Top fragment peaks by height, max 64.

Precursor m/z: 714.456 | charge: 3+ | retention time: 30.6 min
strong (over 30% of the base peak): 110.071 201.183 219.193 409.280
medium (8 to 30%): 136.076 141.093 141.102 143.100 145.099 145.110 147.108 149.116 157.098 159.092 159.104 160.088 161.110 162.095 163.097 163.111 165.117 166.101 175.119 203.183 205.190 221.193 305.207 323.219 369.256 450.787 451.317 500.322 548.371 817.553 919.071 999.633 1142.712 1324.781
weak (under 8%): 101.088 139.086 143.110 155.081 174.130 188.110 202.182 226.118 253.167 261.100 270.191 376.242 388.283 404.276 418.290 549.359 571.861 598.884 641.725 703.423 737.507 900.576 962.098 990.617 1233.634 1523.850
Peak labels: {"y1": 451.317, "y2": 548.371, "y4": 817.553, "y4++": 409.280, "y7": 1142.712, "y7++": 571.861, "b1": 737.507, "b1++": 369.256, "b2": 900.576, "b2++": 450.787, "b3": 999.633, "b3++": 500.322, "b6": 1324.781, "immonium Y": 136.076}
Candidate peptides:
#1 [+304.2054]-K[+304.2054]YVPLDLRPK[+304.2054] - 0.98
Elemental formula: C79[13C]21H169N24[15N]3O23; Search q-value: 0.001; Measured neutral mass: 2140.346 Da; Order not fixed by the main ion series: P4-D6, L7-R8

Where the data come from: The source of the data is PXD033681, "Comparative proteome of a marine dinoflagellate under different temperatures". Sample species: Prorocentrum donghaiense. enzyme=trypsin. Mass spectrometer: Q Exactive. Fragmentation method: HCD.